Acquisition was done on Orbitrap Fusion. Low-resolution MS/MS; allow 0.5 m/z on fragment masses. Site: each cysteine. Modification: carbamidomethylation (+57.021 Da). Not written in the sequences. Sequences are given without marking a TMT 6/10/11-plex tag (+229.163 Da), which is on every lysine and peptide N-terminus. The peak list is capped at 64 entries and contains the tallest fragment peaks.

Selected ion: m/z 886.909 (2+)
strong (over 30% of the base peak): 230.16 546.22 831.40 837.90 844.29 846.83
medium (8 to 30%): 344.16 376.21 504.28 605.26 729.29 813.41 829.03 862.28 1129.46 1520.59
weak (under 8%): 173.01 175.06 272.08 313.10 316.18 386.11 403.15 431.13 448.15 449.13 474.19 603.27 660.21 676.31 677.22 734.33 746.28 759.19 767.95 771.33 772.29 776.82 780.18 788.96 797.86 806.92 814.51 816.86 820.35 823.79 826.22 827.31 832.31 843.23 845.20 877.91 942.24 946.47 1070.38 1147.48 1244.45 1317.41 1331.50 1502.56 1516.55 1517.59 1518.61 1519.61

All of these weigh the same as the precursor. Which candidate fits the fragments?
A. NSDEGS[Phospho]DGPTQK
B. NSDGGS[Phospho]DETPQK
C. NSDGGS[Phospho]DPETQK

Option C: NSDGGS[Phospho]DPETQK. Counting the matched b and y ions gives 7 for A, 12 for B and 14 for C.

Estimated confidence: confident, 99%
Ions assigned: 376.21 [y1], 504.28 [y2], 605.26 [y3], 734.33 [y4], 831.40 [y5], 946.47 [y6], 344.16 [b1], 431.13 [b2], 546.22 [b3], 603.27 [b4], 660.21 [b5], 942.24 [b7], 813.41 [y5-H2O], 1129.46 [y9-H3PO4], 1244.45 [y10-H3PO4], 1331.50 [y11-H3PO4], 729.29 [b6-H3PO4], 844.29 [b7-H3PO4], 1070.38 [b9-H3PO4], 316.18 [a1], 403.15 [a2], 837.90 [p-H3PO4++], 877.91 [p-H2O++], 814.51 [y5-H2O isotope], 832.31 [y5 isotope], 845.20 [b7-H3PO4 isotope]